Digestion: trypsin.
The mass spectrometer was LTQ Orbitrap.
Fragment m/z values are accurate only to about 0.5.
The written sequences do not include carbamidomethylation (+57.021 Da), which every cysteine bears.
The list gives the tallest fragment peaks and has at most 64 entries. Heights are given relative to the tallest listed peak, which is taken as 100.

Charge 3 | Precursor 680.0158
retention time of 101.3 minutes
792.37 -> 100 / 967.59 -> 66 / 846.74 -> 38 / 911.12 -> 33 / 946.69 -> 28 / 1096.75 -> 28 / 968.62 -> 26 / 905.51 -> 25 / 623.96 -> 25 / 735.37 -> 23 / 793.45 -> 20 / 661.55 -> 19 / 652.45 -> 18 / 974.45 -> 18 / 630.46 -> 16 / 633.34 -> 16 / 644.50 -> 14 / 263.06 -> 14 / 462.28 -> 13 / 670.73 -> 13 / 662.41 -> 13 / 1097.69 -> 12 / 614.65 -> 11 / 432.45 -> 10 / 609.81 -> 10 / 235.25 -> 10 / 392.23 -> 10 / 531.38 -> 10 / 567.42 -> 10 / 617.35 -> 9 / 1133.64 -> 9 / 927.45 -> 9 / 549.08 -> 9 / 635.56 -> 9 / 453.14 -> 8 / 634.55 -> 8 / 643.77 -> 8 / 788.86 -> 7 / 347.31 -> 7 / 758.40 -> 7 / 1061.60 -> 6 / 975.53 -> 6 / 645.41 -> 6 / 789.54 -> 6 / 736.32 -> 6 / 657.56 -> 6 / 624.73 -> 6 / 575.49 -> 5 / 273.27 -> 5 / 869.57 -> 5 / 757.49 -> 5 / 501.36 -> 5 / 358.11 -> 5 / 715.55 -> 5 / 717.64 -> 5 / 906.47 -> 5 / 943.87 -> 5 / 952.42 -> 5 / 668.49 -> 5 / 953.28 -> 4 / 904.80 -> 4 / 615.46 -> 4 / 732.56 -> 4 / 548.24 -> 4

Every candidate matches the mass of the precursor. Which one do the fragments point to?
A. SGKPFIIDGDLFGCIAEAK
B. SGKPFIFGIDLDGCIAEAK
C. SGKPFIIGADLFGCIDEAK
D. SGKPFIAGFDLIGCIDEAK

D

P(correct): 99%
Peak assignments:
m/z 347.31: y3
m/z 462.28: y4
m/z 575.49: y5
m/z 735.37: y6
m/z 792.37: y7
m/z 273.27: b3
m/z 630.46: b6
m/z 758.40: b8
m/z 623.96: b12++
m/z 652.45: b13++
m/z 732.56: b14++
m/z 788.86: b15++
m/z 846.74: b16++
m/z 911.12: b17++
m/z 946.69: b18++
m/z 453.14: b9++ or y8++
m/z 567.42: y10++ or b11++
m/z 905.51: y8 or b9
m/z 1133.64: b11 or y10
m/z 736.32: y6 isotope
m/z 793.45: y7 isotope